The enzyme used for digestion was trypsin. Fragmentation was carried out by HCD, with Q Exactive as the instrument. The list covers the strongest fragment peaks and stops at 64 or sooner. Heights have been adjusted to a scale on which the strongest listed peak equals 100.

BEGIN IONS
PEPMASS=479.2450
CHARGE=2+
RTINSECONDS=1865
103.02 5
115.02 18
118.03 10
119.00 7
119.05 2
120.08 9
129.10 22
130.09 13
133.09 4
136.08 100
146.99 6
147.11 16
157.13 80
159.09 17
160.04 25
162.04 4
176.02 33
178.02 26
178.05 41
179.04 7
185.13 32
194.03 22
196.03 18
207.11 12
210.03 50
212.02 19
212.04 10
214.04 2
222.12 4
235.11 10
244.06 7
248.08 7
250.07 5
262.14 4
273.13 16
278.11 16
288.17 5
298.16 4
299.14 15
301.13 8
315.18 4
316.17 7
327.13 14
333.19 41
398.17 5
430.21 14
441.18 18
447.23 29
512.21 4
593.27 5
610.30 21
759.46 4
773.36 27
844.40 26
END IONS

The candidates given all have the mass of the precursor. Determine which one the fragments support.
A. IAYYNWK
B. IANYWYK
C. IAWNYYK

IAYYNWK (A). Number of matched b and y ions: 7 for A, 4 for B and 4 for C.

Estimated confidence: 99%
Peak identities: y1-H2O at 129.10, y1-NH3 at 130.09, imm Y at 136.08, y1 at 147.11, a2 at 157.13, imm W at 159.09, b2 at 185.13, AY-CO internal at 207.11, AY internal at 235.11, NW-CO internal at 273.13, YN internal at 278.11, YY-CO internal at 299.14, NW internal at 301.13, y2-H2O at 315.18, y2-NH3 at 316.17, YY internal at 327.13, y2 at 333.19, AYY internal at 398.17, y3-NH3 at 430.21, YYN internal at 441.18, y3 at 447.23, AYYN internal at 512.21, y4-NH3 at 593.27, y4 at 610.30, y5 at 773.36, y6 at 844.40